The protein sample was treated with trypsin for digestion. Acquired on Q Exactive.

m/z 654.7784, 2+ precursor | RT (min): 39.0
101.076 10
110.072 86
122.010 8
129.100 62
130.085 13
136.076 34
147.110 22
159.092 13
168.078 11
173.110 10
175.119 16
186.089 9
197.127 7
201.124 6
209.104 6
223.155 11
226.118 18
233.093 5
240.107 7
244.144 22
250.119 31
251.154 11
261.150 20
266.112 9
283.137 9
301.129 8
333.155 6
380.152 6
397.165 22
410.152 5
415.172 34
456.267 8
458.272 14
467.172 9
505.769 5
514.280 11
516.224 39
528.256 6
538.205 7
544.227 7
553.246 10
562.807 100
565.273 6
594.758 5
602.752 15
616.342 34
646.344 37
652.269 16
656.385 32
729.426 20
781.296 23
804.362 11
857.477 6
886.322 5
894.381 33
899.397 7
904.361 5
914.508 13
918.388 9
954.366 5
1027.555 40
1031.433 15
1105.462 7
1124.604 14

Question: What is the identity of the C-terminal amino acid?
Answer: Lysine, K.

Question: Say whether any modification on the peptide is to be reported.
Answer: Reportable modification: yes; methylthio (MMTS) blocking on C9.

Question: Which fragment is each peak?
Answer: immonium H at 110.072 | y1-NH3 at 130.085 | immonium Y at 136.076 | a2 at 250.119 | b3-H2O at 397.165 | y3 at 410.152 | b3 at 415.172 | y4 at 467.172 | y9²⁺ at 516.224 | b4 at 528.256 | y5 at 538.205 | y7 at 781.296 | y8 at 894.381 | b8 at 899.397 | y9 at 1031.433

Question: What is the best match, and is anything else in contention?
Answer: NYHLENAGC[+45.9877]NK
Est. probability: 99%

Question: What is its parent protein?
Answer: Lymphocyte cytosolic protein 1 (LCP1, A0A8V0XLM7), residues 311 to 321.

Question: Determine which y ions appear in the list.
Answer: y3, y4, y5, y7, y8 and y9.